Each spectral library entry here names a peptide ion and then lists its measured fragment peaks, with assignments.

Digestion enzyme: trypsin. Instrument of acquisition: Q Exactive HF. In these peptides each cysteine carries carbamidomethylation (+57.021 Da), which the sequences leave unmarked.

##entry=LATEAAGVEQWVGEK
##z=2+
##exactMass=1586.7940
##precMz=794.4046
M/Z	Int.	assignment
120.081	12
129.103	16	y1-H2O
133.043	16
136.075	19
147.113	19	y1
157.134	27	a2
175.120	12
185.129	39	b2
203.103	18	internal TE-CO
231.097	33	internal TE
246.126	47
268.167	18	b3-H2O
274.122	21
284.125	16	internal ATE-H2O
286.177	15	b3
302.135	38	internal ATE
333.177	36	y3
373.173	15	internal ATEA
388.164	17
397.209	12	b4-H2O
432.245	29	y4
468.246	15	b5-H2O
601.770	16
618.321	26	y5
717.335	51
746.382	17	y6
830.423	18
875.422	52	y7
945.438	15
974.485	23	y8
1031.513	100	y9
1084.523	16
1102.552	66	y10
1105.481	11
1140.575	17
1173.588	49	y11
1202.528	91
1269.626	16
1302.639	16	y12
1316.579	21
How sure: 99%

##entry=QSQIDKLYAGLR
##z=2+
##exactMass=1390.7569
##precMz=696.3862
M/Z	Int.	assignment
120.080	97
129.102	73
130.086	20
136.076	33	imm(Y)
147.113	33
157.132	15
175.119	57	y1
198.088	19	b2-H2O
207.113	51
235.075	15
309.122	22
326.144	21	b3-H2O
327.132	25	b3-NH3
344.157	20	b3
345.172	15
345.225	19	y3
401.361	14
416.263	16	y4
544.216	16
544.338	15
579.323	43	y5
581.282	15
663.833	15
687.385	52	precursor-H2O 2+
687.877	100	precursor-NH3 2+
688.369	51
688.859	24
692.410	37	y6
762.448	27
796.416	16	b7-NH3
820.510	43	y7
882.396	26
933.458	20
935.538	65	y8
936.530	26
1032.479	24
1048.617	36	y9
1157.542	19
1176.666	17	y10
1177.689	19
How sure: 99%